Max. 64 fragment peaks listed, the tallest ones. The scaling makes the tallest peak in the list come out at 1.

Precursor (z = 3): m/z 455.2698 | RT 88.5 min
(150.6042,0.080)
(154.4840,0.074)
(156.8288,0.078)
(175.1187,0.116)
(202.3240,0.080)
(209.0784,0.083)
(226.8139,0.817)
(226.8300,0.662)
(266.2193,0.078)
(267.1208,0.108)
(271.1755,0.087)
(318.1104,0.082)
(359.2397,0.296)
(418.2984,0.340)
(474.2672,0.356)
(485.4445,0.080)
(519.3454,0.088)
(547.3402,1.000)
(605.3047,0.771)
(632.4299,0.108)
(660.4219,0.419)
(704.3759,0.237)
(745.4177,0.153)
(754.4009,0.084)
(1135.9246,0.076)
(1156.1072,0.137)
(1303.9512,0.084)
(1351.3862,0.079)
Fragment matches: [(175.1187, "y1"), (359.2397, "y3"), (474.2672, "y4"), (605.3047, "y5"), (704.3759, "y6"), (418.2984, "b1"), (547.3402, "b2"), (660.4219, "b3"), (271.1755, "y2-NH3"), (519.3454, "a2"), (632.4299, "a3"), (318.1104, "int MDA")]
Putative IDs:
1. [TMTpro]-IEIVMDALR, probability 99%
Mass error: +0.7 ppm; Protein: Energy-dependent translational throttle protein EttA (ettA, Q6MNC7)

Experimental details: Sampled organism(s): Bdellovibrio bacteriovorus HD100. The sample: strain: HD100 and K-12 MG1655; material: cell pellet; genotype: wild type; medium: Ca/HEPES buffer. Digestion protease: trypsin. Acquisition instrument: Orbitrap Fusion Lumos.